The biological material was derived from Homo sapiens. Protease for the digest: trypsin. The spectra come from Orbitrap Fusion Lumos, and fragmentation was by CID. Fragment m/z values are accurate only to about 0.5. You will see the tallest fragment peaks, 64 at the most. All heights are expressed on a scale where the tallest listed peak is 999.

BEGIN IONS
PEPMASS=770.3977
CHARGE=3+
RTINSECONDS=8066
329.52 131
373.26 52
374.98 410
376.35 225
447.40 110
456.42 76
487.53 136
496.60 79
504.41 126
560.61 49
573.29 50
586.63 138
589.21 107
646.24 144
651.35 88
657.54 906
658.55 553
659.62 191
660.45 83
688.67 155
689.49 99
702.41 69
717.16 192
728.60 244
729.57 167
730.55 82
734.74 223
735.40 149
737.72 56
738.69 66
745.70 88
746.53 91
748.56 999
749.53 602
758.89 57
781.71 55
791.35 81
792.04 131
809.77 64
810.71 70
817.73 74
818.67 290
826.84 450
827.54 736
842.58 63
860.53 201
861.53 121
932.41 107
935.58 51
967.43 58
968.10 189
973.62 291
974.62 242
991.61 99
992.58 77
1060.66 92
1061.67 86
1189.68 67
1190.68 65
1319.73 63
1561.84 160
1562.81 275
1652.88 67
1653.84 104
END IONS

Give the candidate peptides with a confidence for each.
{"[TMT6plex]-PMDTSVLSEEGGEPFQK[TMT6plex]": 0.99}

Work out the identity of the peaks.
m/z 376.35: y1
m/z 504.41: y2
m/z 748.56: y4
m/z 374.98: y4^2+
m/z 991.61: y7
m/z 496.60: y7^2+
m/z 818.67: y13^2+
m/z 573.29: b3
m/z 860.53: b6
m/z 973.62: b7
m/z 1060.66: b8
m/z 1189.68: b9
m/z 688.67: b11^2+
m/z 717.16: b12^2+
m/z 1561.84: b13
m/z 781.71: b13^2+
m/z 967.43: b16^2+
m/z 1319.73: y10-17
m/z 842.58: b6-18
m/z 586.63: b9-18^2+
m/z 749.53: y4 iso1
m/z 861.53: b6 iso1